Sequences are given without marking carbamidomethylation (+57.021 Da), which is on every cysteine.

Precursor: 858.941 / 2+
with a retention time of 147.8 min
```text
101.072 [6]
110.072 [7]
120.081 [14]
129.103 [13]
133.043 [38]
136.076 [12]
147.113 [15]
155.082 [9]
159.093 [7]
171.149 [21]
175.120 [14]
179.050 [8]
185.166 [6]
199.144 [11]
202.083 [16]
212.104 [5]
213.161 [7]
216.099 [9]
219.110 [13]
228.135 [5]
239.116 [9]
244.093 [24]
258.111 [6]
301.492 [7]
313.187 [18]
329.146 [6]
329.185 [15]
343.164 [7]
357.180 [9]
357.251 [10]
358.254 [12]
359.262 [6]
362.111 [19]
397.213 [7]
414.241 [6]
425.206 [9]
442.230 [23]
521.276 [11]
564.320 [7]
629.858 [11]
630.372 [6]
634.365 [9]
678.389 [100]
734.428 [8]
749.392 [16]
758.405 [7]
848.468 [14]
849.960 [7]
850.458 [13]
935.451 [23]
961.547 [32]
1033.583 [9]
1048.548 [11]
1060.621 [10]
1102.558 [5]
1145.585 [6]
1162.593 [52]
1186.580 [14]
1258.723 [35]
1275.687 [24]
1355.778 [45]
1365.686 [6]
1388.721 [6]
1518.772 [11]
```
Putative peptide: SNCPPTVINGIFIER
P(correct): 0.99
Explained intensity: 42% | Cleavages seen: 9 of 14 | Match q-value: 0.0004 | Taxon: Gallus gallus | Residues the ladder does not order: S1-N2, P5-T6, G10-I11, F12-E14
Fragment ions:
immonium F 120.081
immonium C(cam) 133.043
y1 175.120
b2 202.083
b3 362.111
y4 564.320
y11^2 629.858
y12^2 678.389
y6 734.428
y13-H2O^2 749.392
y13^2 758.405
y7 848.468
y8 961.547
y9 1060.621
y11 1258.723
y12 1355.778

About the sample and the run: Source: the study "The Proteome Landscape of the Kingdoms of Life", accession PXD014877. The sample: organism: Gallus gallus; fraction: high-pH fraction 7. Protein digestion was performed with trypsin. The fragmentation method was HCD, and the measurements were made on Q Exactive.